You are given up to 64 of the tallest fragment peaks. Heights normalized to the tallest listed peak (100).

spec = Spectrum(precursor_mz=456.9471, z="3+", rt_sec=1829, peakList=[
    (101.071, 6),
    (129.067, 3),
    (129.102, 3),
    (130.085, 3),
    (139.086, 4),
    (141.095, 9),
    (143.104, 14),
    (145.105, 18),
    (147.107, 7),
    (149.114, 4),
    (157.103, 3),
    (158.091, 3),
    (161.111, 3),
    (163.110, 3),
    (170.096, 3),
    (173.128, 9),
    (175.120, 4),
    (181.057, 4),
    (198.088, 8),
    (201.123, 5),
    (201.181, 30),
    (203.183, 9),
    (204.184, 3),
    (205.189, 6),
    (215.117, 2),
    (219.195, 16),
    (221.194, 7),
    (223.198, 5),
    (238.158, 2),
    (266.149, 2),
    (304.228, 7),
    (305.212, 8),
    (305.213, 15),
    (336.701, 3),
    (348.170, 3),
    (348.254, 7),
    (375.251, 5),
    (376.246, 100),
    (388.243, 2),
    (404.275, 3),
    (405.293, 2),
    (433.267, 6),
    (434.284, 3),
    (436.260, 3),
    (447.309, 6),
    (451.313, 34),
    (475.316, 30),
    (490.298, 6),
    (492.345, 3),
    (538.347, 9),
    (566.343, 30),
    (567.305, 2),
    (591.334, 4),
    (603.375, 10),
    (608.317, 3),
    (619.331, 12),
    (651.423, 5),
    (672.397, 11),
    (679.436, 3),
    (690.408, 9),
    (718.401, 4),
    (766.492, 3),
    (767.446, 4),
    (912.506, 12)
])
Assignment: [+304.2054]-AVQSLDK[+304.2054] [0.98]
PTMs: an iTRAQ 8-plex tag on the N-terminus and an iTRAQ 8-plex tag on K7; Molecular formula: C46[13C]14H105N15[15N]2O18; Monoisotopic mass: 1367.8234 Da; Precursor mass error: -2.9 ppm; Share of listed intensity explained: 47%; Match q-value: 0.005; From protein: Actin-related protein 2/3 complex subunit 5 (ARPC5, O15511); Protein positions: 94-100; Species: Homo sapiens; Measured neutral mass: 1367.819 Da; Residues the ladder does not order: none
Interpreted peaks:
* 451.313 = y1
* 566.343 = y2
* 679.436 = y3
* 376.246 = b1
* 475.316 = b2
* 603.375 = b3
* 690.408 = b4
* 434.284 = y1-17
* 672.397 = b4-18
* 348.254 = a1
* 173.128 = int. SL-28
* 201.123 = int. SL
* 101.071 = imm Q
* 305.212 = tag ion

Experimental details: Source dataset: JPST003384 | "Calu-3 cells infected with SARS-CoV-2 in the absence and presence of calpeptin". Sample species: Homo sapiens. Cell lysate proteins digested and fractionated (apparently cation exchange, CEX fractions); 85 min LC gradient on a TripleTOF 5600. Sample conditions: strain: Calu-3; material: cells. Enzyme used for proteolysis: trypsin. Source instrument: TripleTOF 5600.